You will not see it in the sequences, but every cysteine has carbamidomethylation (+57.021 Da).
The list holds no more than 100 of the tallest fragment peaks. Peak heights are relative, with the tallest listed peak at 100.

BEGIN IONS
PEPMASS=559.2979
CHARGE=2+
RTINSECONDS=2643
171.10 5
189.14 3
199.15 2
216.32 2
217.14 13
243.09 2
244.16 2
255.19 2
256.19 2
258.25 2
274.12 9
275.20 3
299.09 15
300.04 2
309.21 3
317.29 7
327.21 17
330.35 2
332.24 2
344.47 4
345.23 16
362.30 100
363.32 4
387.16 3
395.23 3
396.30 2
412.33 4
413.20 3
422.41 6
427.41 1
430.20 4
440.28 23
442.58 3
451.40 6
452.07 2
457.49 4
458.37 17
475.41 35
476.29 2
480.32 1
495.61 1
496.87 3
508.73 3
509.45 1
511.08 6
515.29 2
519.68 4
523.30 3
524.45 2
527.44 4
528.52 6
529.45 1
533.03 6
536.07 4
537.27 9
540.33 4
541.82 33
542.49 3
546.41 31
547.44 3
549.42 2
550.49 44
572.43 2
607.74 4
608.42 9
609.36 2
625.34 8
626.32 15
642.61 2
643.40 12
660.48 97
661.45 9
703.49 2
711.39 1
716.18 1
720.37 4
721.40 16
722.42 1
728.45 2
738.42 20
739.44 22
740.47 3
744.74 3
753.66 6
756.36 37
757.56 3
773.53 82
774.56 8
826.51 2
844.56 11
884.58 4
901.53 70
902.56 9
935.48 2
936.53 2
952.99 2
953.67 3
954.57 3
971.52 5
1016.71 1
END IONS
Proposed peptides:
1. TDGALNAISQK [99%]
Mods: none
Elemental formula: C46H80N14O18
Calculated monoisotopic mass: 1116.5775 Da
Error: +3.3 ppm
Share of listed intensity explained: 75%
Backbone bonds with an ion: 9 of 10
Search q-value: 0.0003
Neutral mass: 1116.581 Da
Stretches of unproven order: T1-D2
Identified fragments: 362.30 (y3), 660.48 (y6), 773.53 (y7), 901.53 (y9), 550.49 (parent-H2O²⁺), 756.36 (b8), 475.41 (y4), 546.41 (y5), 440.28 (b5-H2O), 739.44 (b8-NH3), 738.42 (b8-H2O), 327.21 (b4-H2O), 458.37 (b5 or y4-NH3), 345.23 (b4), 626.32 (b7-NH3), 217.14 (b2), 643.40 (b7), 844.56 (y8), 274.12 (b3), 902.56 (y9 13C), 661.45 (y6 13C), 625.34 (b7-H2O), 774.56 (y7 13C), 317.29 (a4), 971.52 (b10), 363.32 (y3 13C), 884.58 (y9-NH3), 275.20 (y2), 757.56 (b8 13C), 954.57 (b10-NH3), 547.44 (y5 13C), 189.14 (a2), 740.47 (b8-NH3 13C), 256.19 (b3-H2O), 572.43 (b6), 476.29 (y4 13C)

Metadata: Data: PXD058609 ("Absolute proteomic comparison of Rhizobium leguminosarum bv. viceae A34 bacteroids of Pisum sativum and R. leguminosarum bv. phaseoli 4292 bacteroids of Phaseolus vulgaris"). Recorded for this sample: material: root nodule bacteroids. Digest: trypsin. Measured on LTQ Orbitrap (CID). Fragments were measured at unit resolution, so match them within 0.5 m/z.